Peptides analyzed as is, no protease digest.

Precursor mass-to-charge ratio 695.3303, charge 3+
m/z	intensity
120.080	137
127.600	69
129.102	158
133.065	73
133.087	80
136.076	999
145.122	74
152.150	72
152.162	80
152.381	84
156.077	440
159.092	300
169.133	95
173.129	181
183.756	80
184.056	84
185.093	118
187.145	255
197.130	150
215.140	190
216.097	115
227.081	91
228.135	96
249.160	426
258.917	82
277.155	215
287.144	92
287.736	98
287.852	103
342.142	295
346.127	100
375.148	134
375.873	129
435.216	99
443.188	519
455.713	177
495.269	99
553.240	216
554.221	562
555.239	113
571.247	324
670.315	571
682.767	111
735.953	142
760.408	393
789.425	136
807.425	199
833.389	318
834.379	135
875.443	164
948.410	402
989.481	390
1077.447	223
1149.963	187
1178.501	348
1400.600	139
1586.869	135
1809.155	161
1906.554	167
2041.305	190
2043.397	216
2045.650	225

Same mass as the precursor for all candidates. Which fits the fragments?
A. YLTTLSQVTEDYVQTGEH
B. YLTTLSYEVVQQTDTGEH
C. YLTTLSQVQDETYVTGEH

Option: A; peptide: YLTTLSQVTEDYVQTGEH. How many b and y ions match? 11 for A, 4 for B and 6 for C.

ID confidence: 99%
Interpreted peaks:
Y immonium	136.076
y(6)	670.315
y(5)-NH3	554.221
y(4)	443.188
y(1)	156.077
a(2)	249.160
y(8)	948.410
y(10)	1178.501
y(5)	571.247
y(7)	833.389
y(3)	342.142
int(LT-CO)	187.145
y(9)	1077.447
y(5)-H2O	553.240
b(2)	277.155
b(7)	807.425
int(LT)	215.140
int(LT-H2O)	197.130
b(7)-H2O	789.425
int(SQ)	216.097
int(TED)	346.127
int(QV)	228.135